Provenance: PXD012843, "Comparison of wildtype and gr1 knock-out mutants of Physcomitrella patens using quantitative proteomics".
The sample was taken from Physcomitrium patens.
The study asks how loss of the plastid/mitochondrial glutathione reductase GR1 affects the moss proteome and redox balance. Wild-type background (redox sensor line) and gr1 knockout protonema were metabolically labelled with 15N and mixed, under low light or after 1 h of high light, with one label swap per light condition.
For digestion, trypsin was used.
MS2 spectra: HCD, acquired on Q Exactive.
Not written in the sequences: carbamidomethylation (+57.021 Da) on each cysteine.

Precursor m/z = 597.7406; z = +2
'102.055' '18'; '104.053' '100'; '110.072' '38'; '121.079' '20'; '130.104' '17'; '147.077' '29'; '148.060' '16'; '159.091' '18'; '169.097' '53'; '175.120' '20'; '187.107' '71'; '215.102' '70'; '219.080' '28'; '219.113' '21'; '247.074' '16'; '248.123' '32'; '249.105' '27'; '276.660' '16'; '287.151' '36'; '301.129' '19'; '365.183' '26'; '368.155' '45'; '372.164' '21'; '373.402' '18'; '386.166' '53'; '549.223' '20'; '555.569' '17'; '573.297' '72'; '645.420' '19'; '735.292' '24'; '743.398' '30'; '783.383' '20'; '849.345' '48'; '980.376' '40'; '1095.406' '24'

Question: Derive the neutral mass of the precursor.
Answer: 1193.467 Da = 2 × (m/z − 1.00728).

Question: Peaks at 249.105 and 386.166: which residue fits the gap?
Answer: The separation is 137.061, consistent with histidine (H) at residue mass 137.059.

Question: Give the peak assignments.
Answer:
148.060 y1
249.105 y2
386.166 y3
549.223 y4
735.292 y6
368.155 y6^2+
849.345 y7
980.376 y8
1095.406 y9
215.102 b2
187.107 a2
219.080 internal DM-CO
247.074 internal DM
301.129 internal YH
372.164 internal AYH
102.055 Imm-E
104.053 Imm-M
110.072 Imm-H

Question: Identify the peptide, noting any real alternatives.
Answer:
1. VDMNDAYHTE | 0.99

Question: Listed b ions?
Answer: b2.

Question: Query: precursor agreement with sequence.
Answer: Against the calculated m/z of 597.7402, the error is +0.6 ppm.

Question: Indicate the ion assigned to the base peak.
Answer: That's Imm-M at m/z 104.053, in other words the immonium ion of methionine.